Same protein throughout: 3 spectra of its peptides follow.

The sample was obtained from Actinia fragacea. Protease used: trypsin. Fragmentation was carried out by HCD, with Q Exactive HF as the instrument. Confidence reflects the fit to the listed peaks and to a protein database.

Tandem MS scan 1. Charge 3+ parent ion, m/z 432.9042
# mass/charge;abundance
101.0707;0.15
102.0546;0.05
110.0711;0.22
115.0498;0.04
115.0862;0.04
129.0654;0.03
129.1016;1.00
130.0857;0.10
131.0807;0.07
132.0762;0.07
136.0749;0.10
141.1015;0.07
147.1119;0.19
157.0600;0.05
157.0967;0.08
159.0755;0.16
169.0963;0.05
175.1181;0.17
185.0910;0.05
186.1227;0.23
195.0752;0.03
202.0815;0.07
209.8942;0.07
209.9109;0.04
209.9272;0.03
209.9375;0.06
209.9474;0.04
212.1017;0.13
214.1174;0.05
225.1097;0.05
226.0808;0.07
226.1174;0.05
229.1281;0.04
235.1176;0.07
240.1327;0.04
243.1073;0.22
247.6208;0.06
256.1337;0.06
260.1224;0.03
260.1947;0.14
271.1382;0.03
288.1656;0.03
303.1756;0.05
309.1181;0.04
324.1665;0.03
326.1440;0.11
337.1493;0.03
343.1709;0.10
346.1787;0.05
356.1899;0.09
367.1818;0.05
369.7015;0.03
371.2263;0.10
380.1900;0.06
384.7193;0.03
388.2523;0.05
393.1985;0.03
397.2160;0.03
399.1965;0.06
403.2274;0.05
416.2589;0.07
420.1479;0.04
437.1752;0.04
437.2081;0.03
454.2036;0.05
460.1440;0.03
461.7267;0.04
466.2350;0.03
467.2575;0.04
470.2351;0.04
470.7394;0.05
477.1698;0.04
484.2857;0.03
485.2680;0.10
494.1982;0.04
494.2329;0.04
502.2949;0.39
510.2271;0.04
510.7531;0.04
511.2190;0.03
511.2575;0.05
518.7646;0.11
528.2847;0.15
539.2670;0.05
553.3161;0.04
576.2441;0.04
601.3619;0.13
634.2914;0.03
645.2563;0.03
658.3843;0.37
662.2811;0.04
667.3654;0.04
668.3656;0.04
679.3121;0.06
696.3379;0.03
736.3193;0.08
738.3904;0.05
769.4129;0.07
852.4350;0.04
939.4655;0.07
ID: GKPNNQGVNQLK
ID confidence: confident
Other candidates: none
Assignments:
mz,ion
147.1119,y1
260.1947,y2
388.2523,y3
502.2949,y4
601.3619,y5
658.3843,y6
186.1227,b2
397.2160,b4
511.2575,b5
256.1337,b5²⁺
696.3379,b7
129.1016,y1-H2O
130.0857,y1-NH3
371.2263,y3-NH3
484.2857,y4-H2O
485.2680,y4-NH3
769.4129,y7-NH3
169.0963,b2-NH3
380.1900,b4-NH3
494.2329,b5-NH3
247.6208,b5-NH3²⁺
679.3121,b7-NH3
271.1382,internal GVN
326.1440,internal PNN
356.1899,internal NQL
399.1965,internal NQGV
454.2036,internal PNNQ
511.2190,internal PNNQG
101.0707,imm. Q

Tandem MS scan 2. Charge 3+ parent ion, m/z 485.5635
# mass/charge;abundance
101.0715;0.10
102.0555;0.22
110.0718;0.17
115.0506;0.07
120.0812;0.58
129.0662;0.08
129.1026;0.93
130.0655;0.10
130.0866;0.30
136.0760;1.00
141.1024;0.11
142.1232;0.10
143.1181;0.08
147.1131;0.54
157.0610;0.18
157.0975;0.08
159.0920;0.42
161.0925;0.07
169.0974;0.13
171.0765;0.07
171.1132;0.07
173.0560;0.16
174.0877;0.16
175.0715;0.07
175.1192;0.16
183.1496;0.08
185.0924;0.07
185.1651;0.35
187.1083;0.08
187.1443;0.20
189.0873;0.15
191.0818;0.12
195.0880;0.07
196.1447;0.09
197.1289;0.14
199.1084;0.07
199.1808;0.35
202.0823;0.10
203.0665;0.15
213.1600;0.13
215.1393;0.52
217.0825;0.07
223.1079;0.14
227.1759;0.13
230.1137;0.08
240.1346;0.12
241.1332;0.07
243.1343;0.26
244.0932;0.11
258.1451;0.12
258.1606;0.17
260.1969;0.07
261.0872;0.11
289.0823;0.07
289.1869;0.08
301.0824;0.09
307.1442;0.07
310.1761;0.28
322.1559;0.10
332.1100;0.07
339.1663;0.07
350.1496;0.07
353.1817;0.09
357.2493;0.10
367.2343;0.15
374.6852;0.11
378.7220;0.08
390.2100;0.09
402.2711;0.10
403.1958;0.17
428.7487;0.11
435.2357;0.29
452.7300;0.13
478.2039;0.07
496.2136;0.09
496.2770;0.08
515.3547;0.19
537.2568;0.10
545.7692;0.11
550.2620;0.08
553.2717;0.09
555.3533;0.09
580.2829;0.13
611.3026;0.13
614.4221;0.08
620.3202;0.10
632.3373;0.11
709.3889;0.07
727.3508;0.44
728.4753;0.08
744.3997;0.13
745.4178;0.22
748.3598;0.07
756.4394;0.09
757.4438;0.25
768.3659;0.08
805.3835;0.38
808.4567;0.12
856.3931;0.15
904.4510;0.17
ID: NSYWVGHDSVYK
ID confidence: confident
Other candidates: none
Assignments:
mz,ion
147.1131,y1
310.1761,y2
496.2770,y4
611.3026,y5
748.3598,y6
374.6852,y6²⁺
805.3835,y7
403.1958,y7²⁺
904.4510,y8
452.7300,y8²⁺
545.7692,y9²⁺
202.0823,b2
129.1026,y1-H2O
130.0866,y1-NH3
537.2568,y9-NH3²⁺
174.0877,a2
110.0718,imm. H
136.0760,imm. Y
159.0920,imm. W

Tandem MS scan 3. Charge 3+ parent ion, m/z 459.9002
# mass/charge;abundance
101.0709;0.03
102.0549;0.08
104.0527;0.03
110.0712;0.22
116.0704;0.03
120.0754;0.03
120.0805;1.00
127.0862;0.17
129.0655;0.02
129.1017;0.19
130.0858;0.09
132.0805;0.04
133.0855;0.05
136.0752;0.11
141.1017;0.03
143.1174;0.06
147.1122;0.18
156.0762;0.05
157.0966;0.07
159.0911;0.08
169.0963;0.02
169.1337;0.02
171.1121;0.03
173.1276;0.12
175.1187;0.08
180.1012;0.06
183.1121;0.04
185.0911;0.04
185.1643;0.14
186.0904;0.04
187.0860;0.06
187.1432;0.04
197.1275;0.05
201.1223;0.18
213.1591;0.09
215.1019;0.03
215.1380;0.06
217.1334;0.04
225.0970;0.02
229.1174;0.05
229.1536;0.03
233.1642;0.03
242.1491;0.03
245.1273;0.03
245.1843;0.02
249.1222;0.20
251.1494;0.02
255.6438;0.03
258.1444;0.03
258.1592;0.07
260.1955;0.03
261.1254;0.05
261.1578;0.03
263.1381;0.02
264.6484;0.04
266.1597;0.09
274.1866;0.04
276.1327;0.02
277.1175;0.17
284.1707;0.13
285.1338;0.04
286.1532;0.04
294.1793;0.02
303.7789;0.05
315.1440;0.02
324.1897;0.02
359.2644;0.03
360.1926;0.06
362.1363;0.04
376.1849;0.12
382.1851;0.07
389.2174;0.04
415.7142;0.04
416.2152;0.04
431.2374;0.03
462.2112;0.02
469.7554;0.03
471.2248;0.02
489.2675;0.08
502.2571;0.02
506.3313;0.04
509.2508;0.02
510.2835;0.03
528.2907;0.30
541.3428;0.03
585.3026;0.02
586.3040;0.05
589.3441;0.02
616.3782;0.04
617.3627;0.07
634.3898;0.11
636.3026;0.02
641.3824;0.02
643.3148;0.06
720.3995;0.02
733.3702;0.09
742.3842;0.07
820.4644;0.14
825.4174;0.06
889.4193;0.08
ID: FEVIM[Oxidation]VDPFHK
ID confidence: confident
Other candidates: none
Assignments:
mz,ion
147.1122,y1
284.1707,y2
431.2374,y3
528.2907,y4
264.6484,y4²⁺
643.3148,y5
742.3842,y6
889.4193,y7
277.1175,b2
376.1849,b3
489.2675,b4
636.3026,b5
129.1017,y1-H2O
130.0858,y1-NH3
266.1597,y2-H2O
510.2835,y4-H2O
825.4174,y7-CH4SO
249.1222,a2
185.1643,internal VI-CO
201.1223,internal EV-CO
213.1591,internal VI
215.1019,internal VD
217.1334,internal PF-CO
229.1174,internal EV
245.1273,internal PF
261.1254,internal IM[Oxidation]
285.1338,internal FH
360.1926,internal VIM[Oxidation]
362.1363,internal M[Oxidation]VD
382.1851,internal PFH
102.0549,imm. E
104.0527,imm. M
110.0712,imm. H
120.0805,imm. F

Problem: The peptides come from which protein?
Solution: Ribosomal protein L15 (LOC116306391, A0A6P8J417, Actinia tenebrosa).

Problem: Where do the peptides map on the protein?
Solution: GKPNNQGVNQLK (114-125), NSYWVGHDSVYK (149-160), FEVIMVDPFHK (162-172).

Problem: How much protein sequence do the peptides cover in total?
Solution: Coverage by residue: 35 of 236 (15%).